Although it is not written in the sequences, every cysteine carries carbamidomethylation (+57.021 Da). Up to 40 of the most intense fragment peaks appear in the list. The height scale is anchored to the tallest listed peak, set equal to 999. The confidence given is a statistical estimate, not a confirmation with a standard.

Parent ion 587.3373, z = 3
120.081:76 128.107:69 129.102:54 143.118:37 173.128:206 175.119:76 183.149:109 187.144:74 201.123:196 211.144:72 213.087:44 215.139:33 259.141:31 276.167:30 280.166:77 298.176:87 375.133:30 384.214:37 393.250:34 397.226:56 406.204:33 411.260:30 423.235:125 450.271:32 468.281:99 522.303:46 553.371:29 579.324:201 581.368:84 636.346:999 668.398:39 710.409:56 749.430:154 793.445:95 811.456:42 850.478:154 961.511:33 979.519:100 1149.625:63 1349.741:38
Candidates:
1. VTPLSLGIETLGGVFTR [0.99]
Molecular formula: C80H134N20O24 | Theoretical neutral mass: 1758.9880 Da | Precursor error: +1.2 ppm | Explained intensity: 85% | Bond coverage: 14 of 16 | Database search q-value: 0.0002 | Neutral mass: 1758.990 Da | Peptide ends: one end was not made by the enzyme
Identified fragments: imm. F at 120.081, a(2) at 173.128, y(1) at 175.119, internal PL-CO at 183.149, internal TL-CO at 187.144, b(2) at 201.123, internal PL at 211.144, internal TL at 215.139, y(2)-NH3 at 259.141, y(2) at 276.167, b(3)-H2O at 280.166, b(3) at 298.176, b(4)-H2O at 393.250, y(3)-NH3 at 406.204, b(4) at 411.260, y(3) at 423.235, internal PLSLG at 468.281, y(4) at 522.303, y(5) at 579.324, internal PLSLGI at 581.368, y(6) at 636.346, b(7) at 668.398, y(7) at 749.430, y(8) at 850.478, y(9)-H2O at 961.511, y(9) at 979.519, y(11) at 1149.625, y(13) at 1349.741

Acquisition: The proteins were cleaved with trypsin. Precursors were fragmented using HCD; instrument: Orbitrap Exploris 480.